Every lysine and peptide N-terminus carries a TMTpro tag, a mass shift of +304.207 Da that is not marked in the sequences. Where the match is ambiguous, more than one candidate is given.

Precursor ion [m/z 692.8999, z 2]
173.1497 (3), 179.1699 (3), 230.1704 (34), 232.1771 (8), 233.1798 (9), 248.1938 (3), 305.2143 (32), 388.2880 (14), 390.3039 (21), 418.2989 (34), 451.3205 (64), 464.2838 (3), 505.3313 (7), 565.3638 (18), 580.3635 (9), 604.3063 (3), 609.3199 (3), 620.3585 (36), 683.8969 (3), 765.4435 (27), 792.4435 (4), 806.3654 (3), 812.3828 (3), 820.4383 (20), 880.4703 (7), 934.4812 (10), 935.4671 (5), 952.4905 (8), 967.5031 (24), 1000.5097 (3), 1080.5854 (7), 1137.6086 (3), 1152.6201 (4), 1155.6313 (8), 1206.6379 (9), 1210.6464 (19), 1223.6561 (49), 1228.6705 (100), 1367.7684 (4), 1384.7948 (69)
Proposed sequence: ISDAENK
Probability: 85%
Alternative assignments: LSDAENK [5%]
Mass alone cannot separate the I and L versions.
Formula: C47[13C]14H103N11[15N]4O20 | Matched intensity: 55% | Bonds covered: 5 of 6 | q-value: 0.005 | Observed mass: 1383.785 Da
Fragment matches (first sequence):
ion	m/z
p	1384.7948
y1	451.3205
b3	620.3585
b1	418.2989
intact tag	305.2143
y4	765.4435
y6	967.5031
a1	390.3039
b5	820.4383
y2	565.3638
b6	934.4812
b2	505.3313
y5	880.4703
a5	792.4435
p-H2O^2	683.8969

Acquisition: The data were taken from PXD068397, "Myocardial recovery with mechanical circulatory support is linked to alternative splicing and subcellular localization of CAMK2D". Sample source (organism): Homo sapiens. Enzyme used for proteolysis: trypsin. Data were collected on Q Exactive HF-X. Peaks come from MaxQuant's processed lists, in which most multiply charged fragments are given as 1+.